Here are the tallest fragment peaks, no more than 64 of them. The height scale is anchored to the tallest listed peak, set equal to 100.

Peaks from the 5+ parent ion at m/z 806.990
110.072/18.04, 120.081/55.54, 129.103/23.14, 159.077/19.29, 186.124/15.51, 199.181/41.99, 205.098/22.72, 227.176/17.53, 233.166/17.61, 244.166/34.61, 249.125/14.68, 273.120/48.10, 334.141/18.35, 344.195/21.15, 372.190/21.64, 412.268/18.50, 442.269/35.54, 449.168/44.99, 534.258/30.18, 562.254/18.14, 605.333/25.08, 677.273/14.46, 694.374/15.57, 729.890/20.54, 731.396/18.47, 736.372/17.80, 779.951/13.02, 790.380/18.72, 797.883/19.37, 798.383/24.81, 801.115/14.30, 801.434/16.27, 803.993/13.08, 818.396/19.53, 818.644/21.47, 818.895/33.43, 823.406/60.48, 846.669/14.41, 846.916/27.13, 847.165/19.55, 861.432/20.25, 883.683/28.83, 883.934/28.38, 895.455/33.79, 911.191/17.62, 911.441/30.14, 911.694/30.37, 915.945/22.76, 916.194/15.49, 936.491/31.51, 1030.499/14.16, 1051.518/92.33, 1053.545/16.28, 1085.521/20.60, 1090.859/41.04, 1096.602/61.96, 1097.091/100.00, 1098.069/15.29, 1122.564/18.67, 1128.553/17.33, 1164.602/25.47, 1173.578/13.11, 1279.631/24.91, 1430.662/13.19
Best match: TGNVEFLGETYHHSLSSLFEDHEEFKEDILDHKK (prob. 0.60)
Precursor neutral mass: 4029.914 Da
Fragment matches:
- y3, 412.27
- y19^2, 1173.58
- y27^3, 1090.86
- y28^3, 1128.55
- b2, 159.08
- b3, 273.12
- b4, 372.19
- y1-H2O, 129.10
- b10-H2O, 1030.50
- b19-H2O^2, 1051.52
- a4, 344.20
- internal EEFK, 534.26
- imm(H), 110.07
- imm(F), 120.08

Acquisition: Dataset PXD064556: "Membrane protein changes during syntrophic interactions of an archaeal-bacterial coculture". Species listed for the study: Nitratidesulfovibrio vulgaris str. Hildenborough and Methanococcus maripaludis S2. Conditions of this sample: material: whole cells; medium: CCMA medium, anaerobic, 37 °C; time: stationary phase. Enzymatic digestion was performed using trypsin. Instrument: Orbitrap Exploris 480; fragmentation: HCD.